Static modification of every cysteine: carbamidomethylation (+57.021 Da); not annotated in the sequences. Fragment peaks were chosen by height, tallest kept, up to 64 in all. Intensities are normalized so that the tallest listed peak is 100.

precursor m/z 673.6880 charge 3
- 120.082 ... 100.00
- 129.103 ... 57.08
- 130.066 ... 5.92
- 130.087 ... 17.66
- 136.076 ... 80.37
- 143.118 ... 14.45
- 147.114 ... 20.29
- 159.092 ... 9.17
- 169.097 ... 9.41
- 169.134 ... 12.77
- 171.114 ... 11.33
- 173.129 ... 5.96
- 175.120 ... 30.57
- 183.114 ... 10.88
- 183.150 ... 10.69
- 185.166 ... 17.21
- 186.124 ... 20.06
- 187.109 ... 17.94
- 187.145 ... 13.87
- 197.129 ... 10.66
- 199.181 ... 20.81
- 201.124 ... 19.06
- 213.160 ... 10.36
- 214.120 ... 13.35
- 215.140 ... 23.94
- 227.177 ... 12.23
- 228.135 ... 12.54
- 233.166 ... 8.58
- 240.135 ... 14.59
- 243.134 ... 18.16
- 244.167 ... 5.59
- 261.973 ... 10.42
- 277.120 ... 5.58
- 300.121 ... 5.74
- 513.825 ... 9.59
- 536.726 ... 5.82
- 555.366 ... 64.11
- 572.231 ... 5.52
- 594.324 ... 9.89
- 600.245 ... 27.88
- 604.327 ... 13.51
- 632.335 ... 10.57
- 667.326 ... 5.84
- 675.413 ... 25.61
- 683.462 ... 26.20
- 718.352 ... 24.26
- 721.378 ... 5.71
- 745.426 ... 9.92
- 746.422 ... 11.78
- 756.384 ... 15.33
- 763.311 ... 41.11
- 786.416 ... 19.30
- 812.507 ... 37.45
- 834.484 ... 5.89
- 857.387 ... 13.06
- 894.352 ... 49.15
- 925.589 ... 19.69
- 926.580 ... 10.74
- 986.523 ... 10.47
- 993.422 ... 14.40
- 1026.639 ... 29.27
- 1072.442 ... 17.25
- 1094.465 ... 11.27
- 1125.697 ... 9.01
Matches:
1. M[Oxidation]NLNE[Dehydrated]YMVTLEKPLGIR, probability 80%
Precursor neutral mass: 2018.042 Da
Annotation: immonium Y 136.076, y1+ 175.120, y9++ 513.825, y5+ 555.366, b5+ 600.245, y6+ 683.462, b6+ 763.311, y7+ 812.507, b7+ 894.352, y8+ 925.589, b8+ 993.422, y9+ 1026.639, b9+ 1094.465, y10+ 1125.697

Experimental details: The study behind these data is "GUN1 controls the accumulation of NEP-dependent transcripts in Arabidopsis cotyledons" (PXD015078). Taxon: Arabidopsis thaliana. Experimental condition: strain: Col-0; genotype: wild type; material: seedlings (cotyledons); treatment: none (no lincomycin); time: 6 days after sowing; extract: soluble protein fraction. Digestion enzyme: trypsin. Mass spectrometer used: Q Exactive.